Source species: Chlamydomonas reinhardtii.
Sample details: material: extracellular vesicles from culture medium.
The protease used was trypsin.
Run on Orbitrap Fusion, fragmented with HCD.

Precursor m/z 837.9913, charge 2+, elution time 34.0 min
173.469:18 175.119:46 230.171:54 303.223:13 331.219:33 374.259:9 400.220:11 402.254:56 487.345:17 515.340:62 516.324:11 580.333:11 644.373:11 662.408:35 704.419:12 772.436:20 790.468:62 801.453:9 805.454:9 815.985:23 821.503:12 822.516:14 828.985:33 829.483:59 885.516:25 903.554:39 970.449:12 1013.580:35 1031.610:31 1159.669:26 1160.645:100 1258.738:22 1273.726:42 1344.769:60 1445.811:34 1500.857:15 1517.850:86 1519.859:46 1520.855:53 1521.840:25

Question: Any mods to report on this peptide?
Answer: Yes, specifically a TMT 6/10/11-plex tag on the N-terminus.

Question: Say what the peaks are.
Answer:
m/z 175.119: y1+
m/z 230.171: cleaved tag
m/z 303.223: a1+
m/z 331.219: b1+
m/z 374.259: a2+
m/z 400.220: y3-NH3+
m/z 402.254: b2+
m/z 487.345: a3+
m/z 515.340: b3+
m/z 644.373: y5+
m/z 662.408: b4+
m/z 772.436: y6+
m/z 790.468: b5+
m/z 828.985: parent-H2O++
m/z 829.483: parent-NH3++
m/z 885.516: y7+
m/z 903.554: b6+
m/z 1013.580: y8+
m/z 1031.610: b7+
m/z 1159.669: b8+
m/z 1160.645: y9+
m/z 1258.738: b9+
m/z 1273.726: y10+
m/z 1344.769: y11+
m/z 1500.857: b11+

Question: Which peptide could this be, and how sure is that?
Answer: [TMT6plex]-TAIFQLQQVLER - 99%